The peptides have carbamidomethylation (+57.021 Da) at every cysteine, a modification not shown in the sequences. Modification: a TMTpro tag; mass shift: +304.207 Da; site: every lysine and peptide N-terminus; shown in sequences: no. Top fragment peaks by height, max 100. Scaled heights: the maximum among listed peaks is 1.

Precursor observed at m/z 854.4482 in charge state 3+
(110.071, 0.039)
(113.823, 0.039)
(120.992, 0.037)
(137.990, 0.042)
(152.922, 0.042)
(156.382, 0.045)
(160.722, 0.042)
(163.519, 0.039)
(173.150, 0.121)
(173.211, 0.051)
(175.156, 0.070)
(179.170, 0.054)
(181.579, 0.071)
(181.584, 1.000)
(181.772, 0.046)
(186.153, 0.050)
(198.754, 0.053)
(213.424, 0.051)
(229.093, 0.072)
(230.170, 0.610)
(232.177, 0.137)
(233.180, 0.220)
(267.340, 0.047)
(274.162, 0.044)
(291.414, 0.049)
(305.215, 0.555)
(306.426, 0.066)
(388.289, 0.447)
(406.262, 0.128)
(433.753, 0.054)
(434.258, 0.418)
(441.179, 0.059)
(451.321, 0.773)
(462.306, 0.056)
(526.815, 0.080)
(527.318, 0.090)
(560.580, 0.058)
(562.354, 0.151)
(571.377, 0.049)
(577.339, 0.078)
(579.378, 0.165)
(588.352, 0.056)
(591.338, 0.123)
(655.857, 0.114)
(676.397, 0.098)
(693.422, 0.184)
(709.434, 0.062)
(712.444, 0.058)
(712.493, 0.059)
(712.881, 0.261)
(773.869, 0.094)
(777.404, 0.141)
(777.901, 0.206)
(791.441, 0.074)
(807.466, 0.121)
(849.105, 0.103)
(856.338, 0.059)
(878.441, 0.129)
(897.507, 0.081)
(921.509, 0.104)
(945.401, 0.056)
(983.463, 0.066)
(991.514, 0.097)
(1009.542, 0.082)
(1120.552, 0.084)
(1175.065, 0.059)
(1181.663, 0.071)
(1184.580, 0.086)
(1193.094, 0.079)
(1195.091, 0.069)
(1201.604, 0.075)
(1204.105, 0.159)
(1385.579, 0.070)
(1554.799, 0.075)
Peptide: EKGEEENESNNNQK, probability 99%
PTMs: only the fixed ones | Molecular formula: C87[13C]21H176N24[15N]6O40 | Calculated monoisotopic mass: 2560.3187 Da | Intensity explained: 42% | Bonds covered: 11 of 13 | Protein: Protein transport protein SEC16, putative (PF3D7_1119900, Q8IIG8) | Protein positions: 392-405 | Species: Plasmodium falciparum | Observed mass: 2560.323 Da
Peak assignments:
451.321 → y1+
579.378 → y2+
693.422 → y3+
807.466 → y4+
921.509 → y5+
434.258 → b1+
526.815 → b4++
1181.663 → b5+
591.338 → b5++
655.857 → b6++
712.881 → b7++
777.404 → b8++
562.354 → y2-NH3+
676.397 → y3-NH3+
991.514 → y6-NH3+
1120.552 → y7-NH3+
983.463 → b12-NH3++
406.262 → a1+
305.215 → tag ion
527.318 → b4++ 13C
777.901 → b8++ 13C

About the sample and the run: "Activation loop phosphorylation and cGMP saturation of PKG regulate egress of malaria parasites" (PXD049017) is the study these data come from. organism=Plasmodium falciparum 3D7. Experimental condition: strain: 3D7; material: schizonts; treatment: compound 2 for 2 h then washout for 15 min; extract: phosphopeptides (SMOAC TiO2 and Fe-NTA), high pH reversed-phase fraction; tmt mix: PKG-GFP control, pkg T695A and pkg T695E lines (rapamycin treated), 3 biological x 2 technical replicates; fraction: 4. Peptides were generated by digestion with trypsin. Spectra were recorded on Orbitrap Eclipse using HCD fragmentation.